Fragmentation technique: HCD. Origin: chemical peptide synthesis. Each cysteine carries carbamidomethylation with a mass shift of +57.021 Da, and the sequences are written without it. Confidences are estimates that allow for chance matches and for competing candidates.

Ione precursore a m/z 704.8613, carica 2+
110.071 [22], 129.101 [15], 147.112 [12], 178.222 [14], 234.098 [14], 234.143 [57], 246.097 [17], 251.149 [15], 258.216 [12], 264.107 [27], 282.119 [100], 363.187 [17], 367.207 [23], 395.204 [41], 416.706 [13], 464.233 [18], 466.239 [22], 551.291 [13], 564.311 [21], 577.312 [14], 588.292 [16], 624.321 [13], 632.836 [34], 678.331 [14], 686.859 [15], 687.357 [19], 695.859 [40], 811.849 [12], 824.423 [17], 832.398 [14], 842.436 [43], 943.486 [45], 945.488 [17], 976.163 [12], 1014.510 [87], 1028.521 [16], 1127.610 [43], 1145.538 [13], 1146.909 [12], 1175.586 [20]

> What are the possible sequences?
GSHLATHGALTESK (0.99)

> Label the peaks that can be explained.
H immonium (110.07) | y1-H2O+ (129.10) | y1+ (147.11) | y2+ (234.14) | int. HL (251.15) | b3-H2O+ (264.11) | b3+ (282.12) | y3+ (363.19) | a4+ (367.21) | b4+ (395.20) | b9++ (416.71) | y4+ (464.23) | b5+ (466.24) | y11++ (564.31) | y5+ (577.31) | b12++ (588.29) | y12-NH3++ (624.32) | y12++ (632.84) | y7-H2O+ (687.36) | precursor-H2O++ (695.86) | y8-H2O+ (824.42) | b9+ (832.40) | y8+ (842.44) | y9+ (943.49) | b10+ (945.49) | y10+ (1014.51) | b11-H2O+ (1028.52) | y11+ (1127.61) | b12+ (1175.59)